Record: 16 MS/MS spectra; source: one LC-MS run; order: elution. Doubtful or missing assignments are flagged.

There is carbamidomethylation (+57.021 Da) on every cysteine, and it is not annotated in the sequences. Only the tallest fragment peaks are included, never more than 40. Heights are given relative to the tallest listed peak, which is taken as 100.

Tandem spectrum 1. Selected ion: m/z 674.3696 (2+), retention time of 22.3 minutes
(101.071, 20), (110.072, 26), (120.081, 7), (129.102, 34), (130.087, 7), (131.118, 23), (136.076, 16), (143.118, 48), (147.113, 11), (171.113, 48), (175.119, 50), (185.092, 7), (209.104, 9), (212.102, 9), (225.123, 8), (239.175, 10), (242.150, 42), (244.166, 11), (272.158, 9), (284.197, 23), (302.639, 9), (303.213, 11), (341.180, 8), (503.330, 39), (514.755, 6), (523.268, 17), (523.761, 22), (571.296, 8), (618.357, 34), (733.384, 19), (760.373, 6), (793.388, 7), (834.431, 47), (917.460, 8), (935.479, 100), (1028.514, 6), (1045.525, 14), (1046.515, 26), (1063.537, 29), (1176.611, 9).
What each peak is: 175.119 y1, 303.213 y2, 503.330 y4, 618.357 y5, 733.384 y6, 834.431 y7, 935.479 y8, 1063.537 y9, 1176.611 y10, 171.113 b2, 284.197 b3, 917.460 y8-H2O, 1045.525 y9-H2O, 1046.515 y9-NH3, 523.268 y9-H2O++, 523.761 y9-NH3++, 143.118 a2, 242.150 internal-LQ, 101.071 imm(Q)
Assignment: GLLQTTDDSIKR picked at isotope +1
Certainty: 0.99

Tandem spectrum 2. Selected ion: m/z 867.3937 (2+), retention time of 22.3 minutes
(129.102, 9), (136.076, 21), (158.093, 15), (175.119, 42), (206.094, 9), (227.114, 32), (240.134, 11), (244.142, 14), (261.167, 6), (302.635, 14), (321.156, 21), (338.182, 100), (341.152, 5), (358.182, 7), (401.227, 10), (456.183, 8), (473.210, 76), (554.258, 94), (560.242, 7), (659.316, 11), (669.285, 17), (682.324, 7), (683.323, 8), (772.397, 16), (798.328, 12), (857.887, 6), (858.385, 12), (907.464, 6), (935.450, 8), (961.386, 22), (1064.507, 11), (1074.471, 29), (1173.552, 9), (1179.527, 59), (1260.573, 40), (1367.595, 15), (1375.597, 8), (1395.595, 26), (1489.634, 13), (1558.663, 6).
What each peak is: 175.119 y1, 338.182 y2, 554.258 y4, 669.285 y5, 798.328 y6, 961.386 y7, 1074.471 y8, 1173.552 y9, 1260.573 y10, 1375.597 y11, 1489.634 y12, 244.142 b2, 358.182 b3, 473.210 b4, 560.242 b5, 659.316 b6, 772.397 b7, 935.450 b8, 1064.507 b9, 1179.527 b10, 1395.595 b12, 1558.663 b13, 158.093 y1-NH3, 321.156 y2-NH3, 227.114 b2-NH3, 341.152 b3-NH3, 456.183 b4-NH3, 907.464 a8, 857.887 precursor-H2O++, 858.385 precursor-NH3++, 136.076 imm(Y)
Assignment: SRNDSVLYEDSEYR picked at isotope +1
Certainty: 0.99

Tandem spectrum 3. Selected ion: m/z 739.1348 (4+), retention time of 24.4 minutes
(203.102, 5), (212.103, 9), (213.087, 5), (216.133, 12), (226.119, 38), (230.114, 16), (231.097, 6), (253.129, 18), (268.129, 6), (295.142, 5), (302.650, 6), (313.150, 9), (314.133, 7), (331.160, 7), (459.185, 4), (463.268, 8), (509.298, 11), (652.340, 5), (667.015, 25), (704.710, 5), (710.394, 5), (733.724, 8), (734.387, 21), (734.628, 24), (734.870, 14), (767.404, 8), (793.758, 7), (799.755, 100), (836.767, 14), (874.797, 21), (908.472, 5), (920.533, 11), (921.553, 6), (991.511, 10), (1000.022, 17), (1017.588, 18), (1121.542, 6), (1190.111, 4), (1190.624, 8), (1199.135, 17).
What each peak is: 1000.022 y20++, 667.015 y20+++, 704.710 y21+++, 733.724 y22+++, 767.404 y23+++, 1199.135 y24++, 799.755 y24+++, 874.797 y26+++, 908.472 y27+++, 230.114 b2, 331.160 b3, 991.511 y20-NH3++, 1190.111 y24-H2O++, 1190.624 y24-NH3++, 212.103 b2-H2O, 213.087 b2-NH3, 313.150 b3-H2O, 314.133 b3-NH3, 1121.542 b11-NH3, 734.387 precursor-H2O++++, 734.628 precursor-NH3++++, 203.102 internal-TT, 226.119 internal-PQ
Assignment: QTTPQPTSLPSVSSASSSRPPRPVSSASR picked at isotope +1
Certainty: 0.90

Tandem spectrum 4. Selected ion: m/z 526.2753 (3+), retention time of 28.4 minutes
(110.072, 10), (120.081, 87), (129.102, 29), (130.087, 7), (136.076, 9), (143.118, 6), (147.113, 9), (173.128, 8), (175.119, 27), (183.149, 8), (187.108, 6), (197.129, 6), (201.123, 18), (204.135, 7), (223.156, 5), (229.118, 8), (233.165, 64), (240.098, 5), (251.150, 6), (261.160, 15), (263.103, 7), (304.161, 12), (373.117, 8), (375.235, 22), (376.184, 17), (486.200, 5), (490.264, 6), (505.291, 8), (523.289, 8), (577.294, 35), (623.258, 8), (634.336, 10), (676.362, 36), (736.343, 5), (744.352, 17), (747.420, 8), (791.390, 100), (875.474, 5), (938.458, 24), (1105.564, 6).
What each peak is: 175.119 y1, 505.291 y4, 634.336 y5, 747.420 y6, 875.474 y7, 1105.564 y9, 229.118 b2, 201.123 a2
Assignment: VEQ[+0.9840]LTEQLEAMKR picked at isotope +1
Certainty: 0.80
Alternative assignments: VEQLTEQLEAMKR picked at isotope +2 [0.10]
Either deamidation, or the instrument picked a heavier isotope.

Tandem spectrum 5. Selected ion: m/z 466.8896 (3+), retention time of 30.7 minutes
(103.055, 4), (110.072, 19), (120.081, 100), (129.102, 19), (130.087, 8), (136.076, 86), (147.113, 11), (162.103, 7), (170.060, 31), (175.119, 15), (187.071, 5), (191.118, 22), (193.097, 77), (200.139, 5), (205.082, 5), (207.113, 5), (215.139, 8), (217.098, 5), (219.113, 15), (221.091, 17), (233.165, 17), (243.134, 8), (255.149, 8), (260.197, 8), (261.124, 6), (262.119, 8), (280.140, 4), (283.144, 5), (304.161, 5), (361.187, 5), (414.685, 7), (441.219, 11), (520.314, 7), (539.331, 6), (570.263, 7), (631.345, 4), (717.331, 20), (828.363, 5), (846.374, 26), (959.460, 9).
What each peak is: 175.119 y1, 304.161 y2, 441.219 y3, 570.263 y4, 717.331 y5, 846.374 y6, 959.460 y7, 221.091 b2, 828.363 y6-H2O, 414.685 y6-H2O++, 193.097 a2, 191.118 internal-AF-CO, 215.139 internal-IE-CO, 219.113 internal-AF, 243.134 internal-IE, 110.072 imm(H), 120.081 imm(F), 136.076 imm(Y)
Assignment: GYAFIEFEHER picked at isotope +1
Certainty: 0.99

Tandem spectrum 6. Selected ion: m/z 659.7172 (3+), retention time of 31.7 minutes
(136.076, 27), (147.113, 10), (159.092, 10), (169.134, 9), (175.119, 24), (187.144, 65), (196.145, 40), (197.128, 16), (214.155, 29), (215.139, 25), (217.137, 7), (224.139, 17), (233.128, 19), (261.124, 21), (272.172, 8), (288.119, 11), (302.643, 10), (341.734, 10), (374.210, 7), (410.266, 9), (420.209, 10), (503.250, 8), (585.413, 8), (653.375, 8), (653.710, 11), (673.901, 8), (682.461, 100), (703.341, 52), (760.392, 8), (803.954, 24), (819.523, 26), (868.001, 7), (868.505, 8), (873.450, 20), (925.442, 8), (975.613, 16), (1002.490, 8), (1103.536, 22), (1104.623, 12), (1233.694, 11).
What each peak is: 175.119 y1, 585.413 y5, 682.461 y6, 341.734 y6++, 819.523 y7, 410.266 y7++, 975.613 y9, 1233.694 y11, 673.901 y12++, 803.954 y14++, 868.001 y15++, 224.139 b2-H2O, 214.155 a2, 653.375 precursor-H2O+++, 653.710 precursor-NH3+++, 233.128 internal-PY-CO, 261.124 internal-PY, 374.210 internal-PYL, 503.250 internal-PYLE, 136.076 imm(Y), 868.505 y15++ isotope
Assignment: QIKPYLEEGVHPAIIIR picked at isotope +1
Certainty: 0.99

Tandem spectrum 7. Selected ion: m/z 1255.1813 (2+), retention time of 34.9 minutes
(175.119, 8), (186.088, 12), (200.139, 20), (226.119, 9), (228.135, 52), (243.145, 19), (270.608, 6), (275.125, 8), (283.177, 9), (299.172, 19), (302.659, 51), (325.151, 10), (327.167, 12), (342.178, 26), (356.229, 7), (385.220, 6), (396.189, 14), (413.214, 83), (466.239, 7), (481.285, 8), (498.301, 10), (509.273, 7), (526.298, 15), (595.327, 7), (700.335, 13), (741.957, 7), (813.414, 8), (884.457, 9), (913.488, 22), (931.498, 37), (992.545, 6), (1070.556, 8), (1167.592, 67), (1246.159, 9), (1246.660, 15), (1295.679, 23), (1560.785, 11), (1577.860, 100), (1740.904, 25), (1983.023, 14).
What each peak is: 175.119 y1, 466.239 y4, 700.335 y6, 813.414 y7, 884.457 y8, 1070.556 y9, 1167.592 y10, 1295.679 y11, 1577.860 y14, 1740.904 y15, 1983.023 y17, 228.135 b2, 342.178 b3, 413.214 b4, 526.298 b5, 931.498 b8, 325.151 b3-NH3, 396.189 b4-NH3, 509.273 b5-NH3, 913.488 b8-H2O, 200.139 a2, 385.220 a4, 498.301 a5, 1246.159 precursor-NH3++, 186.088 internal-NA, 243.145 internal-NK, 283.177 internal-PGK, 299.172 internal-LNA, 356.229 internal-INK, 1246.660 precursor-NH3++ isotope
Assignment: NLNAINKYPGKKPWALSFSFGR picked at isotope +1
Certainty: 0.99

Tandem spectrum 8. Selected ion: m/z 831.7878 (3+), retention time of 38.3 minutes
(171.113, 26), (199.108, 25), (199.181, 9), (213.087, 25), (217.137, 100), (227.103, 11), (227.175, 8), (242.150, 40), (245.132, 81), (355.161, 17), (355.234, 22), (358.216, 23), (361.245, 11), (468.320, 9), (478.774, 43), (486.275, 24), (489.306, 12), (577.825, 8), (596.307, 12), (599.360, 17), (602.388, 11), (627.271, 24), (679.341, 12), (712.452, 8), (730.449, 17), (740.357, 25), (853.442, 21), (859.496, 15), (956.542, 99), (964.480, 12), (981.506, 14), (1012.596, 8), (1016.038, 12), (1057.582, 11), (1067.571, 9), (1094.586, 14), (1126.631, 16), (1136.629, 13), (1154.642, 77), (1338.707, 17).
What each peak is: 361.245 y3, 489.306 y4, 602.388 y5, 730.449 y6, 859.496 y7, 956.542 y8, 478.774 y8++, 1057.582 y9, 1154.642 y10, 577.825 y10++, 245.132 b2, 358.216 b3, 486.275 b4, 599.360 b5, 1012.596 b9, 1126.631 b10, 1338.707 b12, 1136.629 y10-H2O, 217.137 a2, 171.113 internal-PT-CO, 199.108 internal-PT, 199.181 internal-LL-CO, 213.087 internal-PD, 227.103 internal-PE, 227.175 internal-LL, 242.150 internal-LQ, 355.161 internal-PEQ, 355.234 internal-LLQ, 468.320 internal-LLQI, 596.307 internal-PEQLQ
Assignment: MLLQILKGDNPDPTPEQLQTIK picked at isotope +1
Certainty: 0.99

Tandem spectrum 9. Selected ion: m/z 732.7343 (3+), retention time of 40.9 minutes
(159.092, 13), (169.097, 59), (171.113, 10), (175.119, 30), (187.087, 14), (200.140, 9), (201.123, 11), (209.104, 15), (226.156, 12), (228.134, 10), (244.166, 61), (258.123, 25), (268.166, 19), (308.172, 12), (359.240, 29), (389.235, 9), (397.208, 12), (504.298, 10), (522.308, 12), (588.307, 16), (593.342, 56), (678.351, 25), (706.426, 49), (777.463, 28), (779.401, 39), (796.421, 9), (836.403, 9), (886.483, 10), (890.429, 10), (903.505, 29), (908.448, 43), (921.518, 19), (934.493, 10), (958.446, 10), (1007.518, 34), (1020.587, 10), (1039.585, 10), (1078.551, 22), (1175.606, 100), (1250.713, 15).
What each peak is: 175.119 y1, 359.240 y3, 678.351 y6, 779.401 y7, 908.448 y8, 1007.518 y9, 1078.551 y10, 1175.606 y11, 588.307 y11++, 209.104 b2, 308.172 b3, 522.308 b5, 593.342 b6, 706.426 b7, 777.463 b8, 389.235 b8++, 921.518 b10, 1020.587 b11, 504.298 b5-H2O, 903.505 b10-H2O, 169.097 internal-PA, 171.113 internal-AV, 201.123 internal-VT, 268.166 internal-VPA, 397.208 internal-PAVE
Assignment: AHVTLALASGVPAVETGFDALR picked at isotope +1
Certainty: 0.99

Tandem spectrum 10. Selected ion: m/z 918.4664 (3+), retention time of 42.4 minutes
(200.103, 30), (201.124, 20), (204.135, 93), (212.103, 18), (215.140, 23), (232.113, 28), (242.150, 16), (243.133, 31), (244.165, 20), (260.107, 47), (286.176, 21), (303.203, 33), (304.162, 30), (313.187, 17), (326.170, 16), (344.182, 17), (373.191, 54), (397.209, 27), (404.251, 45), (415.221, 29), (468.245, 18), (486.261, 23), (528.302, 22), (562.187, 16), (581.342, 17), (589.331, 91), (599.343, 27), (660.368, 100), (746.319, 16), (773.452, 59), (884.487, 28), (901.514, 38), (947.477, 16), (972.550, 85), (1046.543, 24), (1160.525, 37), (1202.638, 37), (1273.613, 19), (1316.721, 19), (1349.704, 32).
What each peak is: 204.135 y2, 303.203 y3, 404.251 y4, 589.331 y6, 660.368 y7, 773.452 y8, 901.514 y9, 972.550 y10, 1316.721 y14, 243.133 b2, 344.182 b3, 415.221 b4, 528.302 b5, 599.343 b6, 1160.525 b11, 1273.613 b12, 286.176 y3-NH3, 884.487 y9-NH3, 326.170 b3-H2O, 397.209 b4-H2O, 215.140 a2, 200.103 internal-QA, 201.124 internal-TV, 242.150 internal-QL, 313.187 internal-IAQ
Assignment: LETALASCQADLYSSGIAQLAGQTVGK picked at isotope +1
Certainty: 0.99

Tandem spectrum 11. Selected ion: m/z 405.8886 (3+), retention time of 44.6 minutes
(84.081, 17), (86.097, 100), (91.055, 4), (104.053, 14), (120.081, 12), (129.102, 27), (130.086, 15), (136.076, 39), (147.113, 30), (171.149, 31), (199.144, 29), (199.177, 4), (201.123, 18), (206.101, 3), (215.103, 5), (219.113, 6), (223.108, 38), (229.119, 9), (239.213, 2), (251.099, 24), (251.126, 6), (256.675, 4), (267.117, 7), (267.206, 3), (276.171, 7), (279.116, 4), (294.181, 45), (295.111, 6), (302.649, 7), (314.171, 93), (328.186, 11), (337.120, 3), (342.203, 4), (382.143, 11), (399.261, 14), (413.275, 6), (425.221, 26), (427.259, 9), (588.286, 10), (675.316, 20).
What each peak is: 147.113 y1, 294.181 y2, 425.221 y3, 588.286 y4, 675.316 y5, 199.144 b2, 314.171 b3, 427.259 b4, 129.102 y1-H2O, 130.086 y1-NH3, 276.171 y2-H2O, 171.149 a2, 399.261 a4, 201.123 internal-IS, 215.103 internal-VD, 229.119 internal-DL, 267.117 internal-YM-CO, 279.116 internal-MF, 295.111 internal-YM, 328.186 internal-VDL, 342.203 internal-DLI, 382.143 internal-SYM, 84.081 imm(K-NH3), 86.097 imm(L/I), 104.053 imm(M), 120.081 imm(F), 136.076 imm(Y)
Assignment: VVDLISYMFK picked at isotope +1
Certainty: 0.99

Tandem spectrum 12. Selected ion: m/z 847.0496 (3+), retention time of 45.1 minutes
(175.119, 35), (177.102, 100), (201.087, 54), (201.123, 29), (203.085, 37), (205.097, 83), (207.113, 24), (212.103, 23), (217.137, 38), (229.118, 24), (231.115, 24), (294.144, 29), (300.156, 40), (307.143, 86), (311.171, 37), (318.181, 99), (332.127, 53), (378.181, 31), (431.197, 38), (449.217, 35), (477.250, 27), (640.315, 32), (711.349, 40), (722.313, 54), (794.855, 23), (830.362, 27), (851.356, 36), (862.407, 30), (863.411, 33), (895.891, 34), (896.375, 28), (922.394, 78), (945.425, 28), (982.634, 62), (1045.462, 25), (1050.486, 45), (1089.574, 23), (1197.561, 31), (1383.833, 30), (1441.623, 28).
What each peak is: 307.143 y2, 378.181 y3, 722.313 y7, 851.356 y8, 922.394 y9, 1050.486 y10, 1197.561 y11, 1441.623 y13, 794.855 y14++, 830.362 y15++, 895.891 y16++, 945.425 y17++, 205.097 b2, 318.181 b3, 449.217 b4, 1045.462 b19++, 177.102 a2, 201.087 internal-AE, 201.123 internal-EV-CO, 203.085 internal-MA, 229.118 internal-EV, 231.115 internal-VM, 300.156 internal-AEV, 332.127 internal-MAE, 431.197 internal-MAEV
Assignment: GFIMAEVMAFDEFKAEGSEAACK picked at isotope +1
Certainty: 0.99

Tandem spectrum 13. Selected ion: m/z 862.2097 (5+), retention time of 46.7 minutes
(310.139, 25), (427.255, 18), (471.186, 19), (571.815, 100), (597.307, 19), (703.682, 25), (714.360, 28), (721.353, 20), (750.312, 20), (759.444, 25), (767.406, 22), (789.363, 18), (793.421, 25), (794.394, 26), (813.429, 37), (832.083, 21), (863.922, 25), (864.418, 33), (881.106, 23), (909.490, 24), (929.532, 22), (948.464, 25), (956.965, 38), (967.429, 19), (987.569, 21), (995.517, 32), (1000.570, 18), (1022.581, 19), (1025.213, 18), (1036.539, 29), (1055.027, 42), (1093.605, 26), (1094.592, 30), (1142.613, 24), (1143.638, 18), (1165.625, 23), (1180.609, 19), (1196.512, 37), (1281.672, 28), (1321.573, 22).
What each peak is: 1142.613 y9, 571.815 y9++, 863.922 y15++, 956.965 y16++, 1055.027 y18++, 703.682 y18+++, 794.394 y21+++, 832.083 y22+++, 881.106 y23+++, 789.363 b7, 948.464 y16-NH3++, 471.186 b4-NH3, 864.418 y15++ isotope
Assignment: QMLDVMASN[+0.9840]PETFEAFLSANPVWSSASHDPAMRENLRR picked at isotope +1
Certainty: 0.25
Alternative assignments: QMLDVMASNPETFEAFLSAN[+0.9840]PVWSSASHDPAMRENLRR picked at isotope +1 [0.20]; QMLDVMASNPETFEAFLSANPVWSSASHDPAMRENLRR picked at isotope +2 [0.10]
Either deamidation, or the instrument picked a heavier isotope.

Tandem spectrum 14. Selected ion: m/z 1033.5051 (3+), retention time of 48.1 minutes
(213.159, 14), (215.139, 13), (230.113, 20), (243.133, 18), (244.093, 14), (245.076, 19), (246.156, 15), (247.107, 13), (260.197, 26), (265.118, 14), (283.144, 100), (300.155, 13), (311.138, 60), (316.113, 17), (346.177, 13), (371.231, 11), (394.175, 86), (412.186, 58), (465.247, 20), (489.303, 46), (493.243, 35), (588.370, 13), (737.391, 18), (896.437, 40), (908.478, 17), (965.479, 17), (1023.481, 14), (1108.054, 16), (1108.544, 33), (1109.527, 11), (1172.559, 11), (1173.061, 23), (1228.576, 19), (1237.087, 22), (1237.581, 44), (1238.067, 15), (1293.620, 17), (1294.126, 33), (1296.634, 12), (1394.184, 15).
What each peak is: 260.197 y2, 489.303 y4, 588.370 y5, 965.479 y16++, 1172.559 y20++, 1237.087 y21++, 1293.620 y22++, 311.138 b2, 412.186 b3, 371.231 y3-NH3, 1228.576 y21-NH3++, 394.175 b3-H2O, 493.243 b4-H2O, 283.144 a2, 213.159 internal-VI, 215.139 internal-IE-CO, 230.113 internal-TQ, 243.133 internal-IE, 247.107 internal-YT-H2O, 265.118 internal-YT, 300.155 internal-EGL, 316.113 internal-EEG, 1173.061 y20++ isotope, 1237.581 y21++ isotope, 1294.126 y22++ isotope
Assignment: FYTVIEEGLDDTVFDREMNYAVTQLK picked at isotope +2
Certainty: 0.90

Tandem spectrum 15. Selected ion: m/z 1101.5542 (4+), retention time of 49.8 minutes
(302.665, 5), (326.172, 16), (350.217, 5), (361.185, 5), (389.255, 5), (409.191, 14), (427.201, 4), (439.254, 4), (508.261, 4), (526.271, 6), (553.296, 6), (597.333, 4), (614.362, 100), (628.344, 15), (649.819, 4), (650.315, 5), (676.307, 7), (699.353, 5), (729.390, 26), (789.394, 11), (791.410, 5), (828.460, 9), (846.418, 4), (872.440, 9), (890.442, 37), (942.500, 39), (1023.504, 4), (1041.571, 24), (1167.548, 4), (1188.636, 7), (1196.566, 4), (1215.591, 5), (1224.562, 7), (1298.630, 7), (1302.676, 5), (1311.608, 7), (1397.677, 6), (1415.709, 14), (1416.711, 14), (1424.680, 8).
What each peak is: 389.255 y3, 614.362 y5, 729.390 y6, 828.460 y7, 942.500 y8, 1041.571 y9, 1188.636 y10, 1302.676 y11, 1416.711 y12, 676.307 b5, 789.394 b6, 890.442 b7, 1215.591 b10, 1415.709 b12, 597.333 y5-NH3, 872.440 b7-H2O, 1298.630 b11-H2O, 649.819 b11-H2O++, 699.353 b12-H2O++, 326.172 internal-VPE, 361.185 internal-NFV, 427.201 internal-TPPM, 439.254 internal-PEVL, 526.271 internal-PPMTV, 553.296 internal-PEVLN
Assignment: YDFLHLTPPMTVPEVLNTETGLTGPEMNNFVNVDPQTLR picked at isotope +3
Certainty: 0.80
Alternative assignments: YDFLHLTPPMTVPEVLN[+0.9840]TETGLTGPEMNNFVNVDPQTLR picked at isotope +2 [0.05]
Either deamidation, or the instrument picked a heavier isotope.

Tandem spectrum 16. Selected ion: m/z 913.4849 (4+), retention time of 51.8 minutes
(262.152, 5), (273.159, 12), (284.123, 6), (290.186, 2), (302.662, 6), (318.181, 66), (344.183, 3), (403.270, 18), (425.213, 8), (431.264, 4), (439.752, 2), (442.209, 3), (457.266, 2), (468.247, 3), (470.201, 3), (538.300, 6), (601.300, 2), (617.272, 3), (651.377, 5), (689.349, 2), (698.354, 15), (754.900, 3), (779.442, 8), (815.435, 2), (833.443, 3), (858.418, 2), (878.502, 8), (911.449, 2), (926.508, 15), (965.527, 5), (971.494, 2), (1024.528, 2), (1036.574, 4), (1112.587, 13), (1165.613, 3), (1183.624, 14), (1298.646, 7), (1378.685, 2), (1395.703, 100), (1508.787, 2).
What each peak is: 878.502 y8, 439.752 y8++, 965.527 y9, 1036.574 y10, 1165.613 y11, 344.183 b3, 457.266 b4, 833.443 b7, 815.435 b7-H2O
Assignment: TLEIVNYIPELQSQVELIEGDVEASPSYIGTLK picked at isotope +3
Certainty: 0.60

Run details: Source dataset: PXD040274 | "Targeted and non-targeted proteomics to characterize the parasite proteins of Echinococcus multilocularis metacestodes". Species of origin: Echinococcus multilocularis. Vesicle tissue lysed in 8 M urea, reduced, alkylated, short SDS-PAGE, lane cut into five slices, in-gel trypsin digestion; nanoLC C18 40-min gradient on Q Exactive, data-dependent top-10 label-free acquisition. Conditions of this sample: material: metacestode vesicle tissue; method: nanoLC C18, Q Exactive, data-dependent label-free. Enzyme used for proteolysis: trypsin. Acquired with HCD fragmentation.